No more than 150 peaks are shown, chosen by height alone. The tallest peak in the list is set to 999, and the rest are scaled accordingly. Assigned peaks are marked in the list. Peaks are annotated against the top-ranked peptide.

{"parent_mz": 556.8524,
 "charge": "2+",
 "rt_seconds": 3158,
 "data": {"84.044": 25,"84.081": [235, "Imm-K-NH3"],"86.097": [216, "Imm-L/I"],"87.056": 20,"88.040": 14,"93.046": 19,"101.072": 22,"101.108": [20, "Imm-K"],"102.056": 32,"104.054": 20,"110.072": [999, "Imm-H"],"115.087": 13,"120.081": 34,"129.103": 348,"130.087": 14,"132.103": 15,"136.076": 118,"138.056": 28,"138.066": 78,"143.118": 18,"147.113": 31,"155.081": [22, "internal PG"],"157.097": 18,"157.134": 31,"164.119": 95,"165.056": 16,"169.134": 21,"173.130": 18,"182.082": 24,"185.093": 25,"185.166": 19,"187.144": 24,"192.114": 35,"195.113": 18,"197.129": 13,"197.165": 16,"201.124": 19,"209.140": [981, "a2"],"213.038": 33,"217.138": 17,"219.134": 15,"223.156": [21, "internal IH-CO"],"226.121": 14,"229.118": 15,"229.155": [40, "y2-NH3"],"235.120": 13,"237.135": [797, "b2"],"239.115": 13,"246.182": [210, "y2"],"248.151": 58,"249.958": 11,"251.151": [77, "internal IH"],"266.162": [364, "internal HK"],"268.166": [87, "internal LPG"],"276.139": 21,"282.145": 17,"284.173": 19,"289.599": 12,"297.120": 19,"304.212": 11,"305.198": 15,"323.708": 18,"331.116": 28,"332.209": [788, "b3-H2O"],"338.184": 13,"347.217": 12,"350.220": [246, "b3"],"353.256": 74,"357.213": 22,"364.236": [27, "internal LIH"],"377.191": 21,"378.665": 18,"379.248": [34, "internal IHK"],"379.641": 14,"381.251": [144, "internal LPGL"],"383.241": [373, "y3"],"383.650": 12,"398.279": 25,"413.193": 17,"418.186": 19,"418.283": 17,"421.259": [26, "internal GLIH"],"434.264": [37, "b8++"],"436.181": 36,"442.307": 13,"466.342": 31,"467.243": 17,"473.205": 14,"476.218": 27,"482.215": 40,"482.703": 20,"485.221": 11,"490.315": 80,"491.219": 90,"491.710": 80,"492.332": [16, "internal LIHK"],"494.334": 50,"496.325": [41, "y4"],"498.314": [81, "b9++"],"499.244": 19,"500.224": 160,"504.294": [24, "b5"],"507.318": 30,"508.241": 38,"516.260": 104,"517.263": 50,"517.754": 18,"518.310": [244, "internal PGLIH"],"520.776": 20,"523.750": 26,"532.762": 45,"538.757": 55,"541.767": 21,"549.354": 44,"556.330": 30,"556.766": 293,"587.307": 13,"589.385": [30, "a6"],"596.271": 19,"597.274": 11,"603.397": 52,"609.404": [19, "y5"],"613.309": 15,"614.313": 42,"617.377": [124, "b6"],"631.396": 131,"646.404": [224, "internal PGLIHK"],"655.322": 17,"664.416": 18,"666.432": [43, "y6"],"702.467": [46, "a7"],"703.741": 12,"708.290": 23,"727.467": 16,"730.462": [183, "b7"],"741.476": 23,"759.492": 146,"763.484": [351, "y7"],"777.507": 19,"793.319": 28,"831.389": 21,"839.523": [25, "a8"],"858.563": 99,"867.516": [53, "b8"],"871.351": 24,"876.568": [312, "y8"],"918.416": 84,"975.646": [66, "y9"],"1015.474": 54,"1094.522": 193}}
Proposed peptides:
- HVLPGLIHKV [99%]
Precursor error: +3.3 ppm
Bond coverage: 9 of 9
Protein: GDP-L-fucose synthase (GFUS, Q13630)
Order taken from the database: none

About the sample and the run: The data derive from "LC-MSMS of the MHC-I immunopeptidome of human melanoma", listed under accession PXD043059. Sample: Homo sapiens. Recorded for this sample: extract: MHC class I immunoprecipitated peptides. The samples were not digested with a protease. Measurements were performed with orbitrap as the instrument.